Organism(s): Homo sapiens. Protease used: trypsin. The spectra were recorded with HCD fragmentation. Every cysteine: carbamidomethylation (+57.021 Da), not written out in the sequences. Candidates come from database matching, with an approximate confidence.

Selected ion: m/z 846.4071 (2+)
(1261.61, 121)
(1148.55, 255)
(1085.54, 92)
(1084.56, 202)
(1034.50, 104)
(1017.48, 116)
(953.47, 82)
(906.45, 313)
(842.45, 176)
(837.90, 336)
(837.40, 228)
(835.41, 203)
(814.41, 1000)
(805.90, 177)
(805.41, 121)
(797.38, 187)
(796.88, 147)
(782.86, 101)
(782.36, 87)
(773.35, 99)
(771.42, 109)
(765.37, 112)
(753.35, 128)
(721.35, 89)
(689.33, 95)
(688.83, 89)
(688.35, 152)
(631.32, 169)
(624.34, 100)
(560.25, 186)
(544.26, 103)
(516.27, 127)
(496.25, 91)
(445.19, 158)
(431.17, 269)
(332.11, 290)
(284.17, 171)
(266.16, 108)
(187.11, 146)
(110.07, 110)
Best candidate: VSEDLNQAFKEM[Oxidation]HK (0.99)
Modified residues: oxidation on M12 | Monoisotopic mass: 1690.7985 Da | Precursor error: +0.7 ppm | Protein match: Cullin-5 (CUL5, Q93034) | Precursor neutral mass: 1690.800 Da | Residues the ladder does not order: none
Ions assigned: precursor-CH4SO 2+ 814.41 | precursor-NH3 2+ 837.90 | y7 906.45 | internal SED 332.11 | b4 431.17 | y9 1148.55 | precursor-H2O 2+ 837.40 | y6 835.41 | y9-CH4SO 1084.56 | y13 2+ isotope 797.38 | y4 560.25 | y7-CH4SO 842.45 | y2 284.17 | y10 2+ 631.32 | internal SEDL 445.19 | y5 688.35 | y13 2+ 796.88 | b2 187.11 | y12 2+ 753.35 | a5 516.27 | b11 1261.61 | y8-NH3 1017.48 | Imm-H 110.07 | y6-CH4SO 771.42 | y2-H2O 266.16 | y8 1034.50 | b5 544.26 | b13 2+ 773.35 | y11 2+ isotope 689.33 | y4-CH4SO 496.25 | y11 2+ 688.83 | y12-CH4SO 2+ 721.35